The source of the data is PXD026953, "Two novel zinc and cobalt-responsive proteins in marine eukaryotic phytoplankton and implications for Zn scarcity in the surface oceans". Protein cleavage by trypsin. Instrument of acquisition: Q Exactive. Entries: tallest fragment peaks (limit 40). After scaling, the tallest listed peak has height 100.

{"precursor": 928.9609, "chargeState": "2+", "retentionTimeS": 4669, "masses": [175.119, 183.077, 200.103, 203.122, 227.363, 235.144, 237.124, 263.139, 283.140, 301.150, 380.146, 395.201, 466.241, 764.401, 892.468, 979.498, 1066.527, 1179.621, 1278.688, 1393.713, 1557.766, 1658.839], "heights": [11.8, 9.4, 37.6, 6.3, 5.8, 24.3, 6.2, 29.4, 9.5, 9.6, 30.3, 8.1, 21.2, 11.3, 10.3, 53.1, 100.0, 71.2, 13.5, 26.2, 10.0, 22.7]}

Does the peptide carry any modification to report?
Nope.

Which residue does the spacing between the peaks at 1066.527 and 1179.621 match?
They sit 113.094 apart, and that matches leucine or isoleucine (L/I) (residue mass 113.084).

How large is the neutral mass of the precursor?
1855.907 Da, calculated as (m/z − 1.00728) × 2.

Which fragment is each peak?
175.119,y1
183.077,b2-NH3
200.103,b2
283.140,b3-H2O
301.150,b3
380.146,int TYD
395.201,y3
466.241,y4
764.401,y7
892.468,y8
979.498,y9
1066.527,y10
1179.621,y11
1278.688,y12
1393.713,y13

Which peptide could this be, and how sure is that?
AQTYDVLSSQANIAGYR (prob. 99%)

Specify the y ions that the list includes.
y1, y3, y4, y7, y8, y9, y10, y11, y12 and y13.

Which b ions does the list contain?
b2 and b3.